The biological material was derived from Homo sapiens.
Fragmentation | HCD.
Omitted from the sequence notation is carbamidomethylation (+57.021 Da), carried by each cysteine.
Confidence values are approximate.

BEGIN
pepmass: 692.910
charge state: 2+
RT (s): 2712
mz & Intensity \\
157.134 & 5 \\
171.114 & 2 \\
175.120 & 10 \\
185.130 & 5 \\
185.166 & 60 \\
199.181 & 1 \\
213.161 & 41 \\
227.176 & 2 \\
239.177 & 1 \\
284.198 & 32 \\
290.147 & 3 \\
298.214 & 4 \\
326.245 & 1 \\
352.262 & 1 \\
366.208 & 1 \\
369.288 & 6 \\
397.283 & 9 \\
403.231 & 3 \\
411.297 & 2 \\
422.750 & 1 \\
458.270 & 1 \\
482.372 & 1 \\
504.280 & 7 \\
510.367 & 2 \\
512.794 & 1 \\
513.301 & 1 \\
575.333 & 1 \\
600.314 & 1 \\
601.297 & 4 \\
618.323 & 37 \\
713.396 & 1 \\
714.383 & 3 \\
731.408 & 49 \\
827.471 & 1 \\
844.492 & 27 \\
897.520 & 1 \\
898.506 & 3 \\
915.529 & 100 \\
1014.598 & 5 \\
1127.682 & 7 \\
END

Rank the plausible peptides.
  EKLVALLNTLDR | confident, 98%

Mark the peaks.
175.120 is y1 | 290.147 is y2 | 403.231 is y3 | 504.280 is y4 | 618.323 is y5 | 731.408 is y6 | 366.208 is y6(2+) | 844.492 is y7 | 422.750 is y7(2+) | 915.529 is y8 | 458.270 is y8(2+) | 1014.598 is y9 | 1127.682 is y10 | 600.314 is y5-18 | 601.297 is y5-17 | 713.396 is y6-18 | 714.383 is y6-17 | 827.471 is y7-17 | 897.520 is y8-18 | 898.506 is y8-17 | 157.134 is internal AL-28 | 171.114 is internal VA | 185.130 is internal AL | 185.166 is internal LV-28 | 199.181 is internal LL-28 | 213.161 is internal LV | 227.176 is internal LL | 284.198 is internal LVA | 298.214 is internal ALL | 397.283 is internal LVAL

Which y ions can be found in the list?
y1, y2, y3, y4, y5, y6, y7, y8, y9 and y10.